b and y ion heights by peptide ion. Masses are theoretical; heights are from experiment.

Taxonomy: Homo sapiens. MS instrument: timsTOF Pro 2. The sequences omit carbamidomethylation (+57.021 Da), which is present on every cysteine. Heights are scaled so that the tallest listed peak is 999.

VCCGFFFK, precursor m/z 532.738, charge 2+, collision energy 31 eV
294.181 794 y2+
420.137 999 b3+
441.250 737 y3+
588.318 590 y4+
645.340 434 y5+
805.370 410 y6+
965.401 475 y7+

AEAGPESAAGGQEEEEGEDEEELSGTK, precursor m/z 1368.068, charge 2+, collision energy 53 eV
426.198 263 b5+
505.298 999 y5+
634.341 503 y6+
713.310 488 b8+
763.383 646 y7+
784.347 466 b9+
841.369 992 b10+
898.390 661 b11+
1007.453 676 y9+
1026.449 593 b12+
1322.559 413 y12+

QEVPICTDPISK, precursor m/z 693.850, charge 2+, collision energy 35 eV
258.108 689 b2+
357.177 591 b3+
444.282 537 y4+
559.309 384 y5+
660.356 443 y6+
820.387 999 y7+
933.471 93 y8+
1030.524 758 y9+

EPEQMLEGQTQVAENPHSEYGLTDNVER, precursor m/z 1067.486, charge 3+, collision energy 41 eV
484.204 475 b4+
615.244 803 b5+
728.328 482 b6+
758.855 999 y13++
846.432 587 y7+
915.916 964 y16++
965.451 489 y17++
1042.451 657 b9+
1066.516 740 y9+
1067.971 133 b19++
1080.004 440 y19++
1144.033 384 y20++
1172.544 615 y21++
1237.065 685 y22++
1293.607 566 y23++
1370.626 964 b12+
1441.663 259 b13+

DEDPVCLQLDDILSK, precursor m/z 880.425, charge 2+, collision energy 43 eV
347.229 955 y3+
360.104 552 b3+
457.157 973 b4+
460.313 386 y4+
556.225 999 b5+
575.340 438 y5+
716.256 386 b6+
803.451 666 y7+
829.340 614 b7+
931.509 894 y8+
957.398 789 b8+
1044.594 902 y9+
1204.624 789 y10+

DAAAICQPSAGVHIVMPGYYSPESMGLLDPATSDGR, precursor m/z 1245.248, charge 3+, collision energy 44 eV
258.108 343 b3+
329.146 640 b4+
442.230 375 b5+
535.247 333 y5+
602.260 239 b6+
606.284 416 y6+
616.801 661 y12++
703.337 999 y7+
730.319 671 b7+
773.364 749 y15++
816.880 838 y16++
818.364 921 y8+
914.404 224 b9+
931.448 411 y9+
969.964 338 b19++
979.944 505 y18++
985.441 125 b10+
1044.532 307 y10+
1051.495 354 b20++
1056.981 557 y20++
1095.011 557 b21++
1101.553 500 y11+
1122.501 463 y21++
1141.531 375 b12+
1208.059 375 b23++
1251.575 921 b24++
1319.626 114 y13+
1346.641 385 y25++
1502.713 245 y29++
1600.249 489 b31++
1646.757 343 y31++

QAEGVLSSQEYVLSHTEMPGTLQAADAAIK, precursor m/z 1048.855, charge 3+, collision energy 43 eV
329.146 507 b3+
331.234 487 y3+
386.167 999 b4+
402.271 414 y4+
485.235 497 b5+
517.298 273 y5+
578.322 590 y12++
588.335 283 y6+
598.320 253 b6+
643.842 468 y13++
659.372 439 y7+
685.352 366 b7+
772.384 682 b8+
787.431 380 y8+
827.417 370 y16++
870.933 828 y17++
900.442 185 b9+
900.515 346 y9+
927.475 351 y18++
929.945 653 b17++
995.465 678 b18++
1043.991 258 b19++
1058.541 395 y20++
1058.584 244 y11+
1072.502 599 b20++
1155.637 361 y12+
1187.091 575 y22++
1230.607 541 y23++
1274.123 317 y24++
1286.677 351 y13+
1291.616 448 b12+
1330.665 721 y25++
1407.666 575 b27++

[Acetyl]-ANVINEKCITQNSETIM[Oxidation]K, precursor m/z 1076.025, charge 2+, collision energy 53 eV
440.250 612 b4+
637.323 258 y5+
724.355 382 y6+
966.456 368 y8+
971.461 373 b8+
1067.504 999 y9+
1180.588 354 y10+
1185.593 516 b10+

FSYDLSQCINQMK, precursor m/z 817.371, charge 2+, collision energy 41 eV
278.153 209 y2+
398.171 28 b3+
406.212 340 y3+
513.198 393 b4+
520.255 999 y4+
626.282 553 b5+
633.339 565 y5+
713.314 122 b6+
793.370 468 y6+
841.373 28 b7+
921.428 153 y7+
1001.403 144 b8+
1008.460 890 y8+
1114.487 350 b9+
1121.544 278 y9+
1228.530 209 b10+
1236.571 537 y10+
1399.634 125 y11+
1486.667 269 y12+

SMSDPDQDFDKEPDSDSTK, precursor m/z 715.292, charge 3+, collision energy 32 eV
306.112 449 b3+
450.219 561 y4+
537.251 379 y5+
749.331 379 y7+
862.368 619 y15++
876.304 203 b8+
878.374 310 y8+
919.882 999 y16++
963.398 833 y17++

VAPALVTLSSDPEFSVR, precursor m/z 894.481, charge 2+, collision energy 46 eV
268.166 235 b3+
452.287 566 b5+
551.355 902 b6+
637.330 494 y5+
734.383 999 y6+
849.410 515 y7+
852.519 357 b9+
936.442 449 y8+
1023.474 647 y9+
1136.558 270 y10+
1237.606 173 y11+
1336.674 321 y12+
1449.758 306 y13+
1617.848 255 y15+

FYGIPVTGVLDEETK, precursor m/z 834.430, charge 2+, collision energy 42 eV
311.139 300 b2+
368.160 999 b3+
481.245 421 b4+
506.246 274 y4+
621.273 29 y5+
677.366 418 b6+
734.357 265 y6+
833.425 361 y7+
835.435 345 b8+
890.447 188 y8+
991.494 517 y9+
1162.614 294 b11+
1187.615 674 y11+
1300.699 140 y12+
1357.721 163 y13+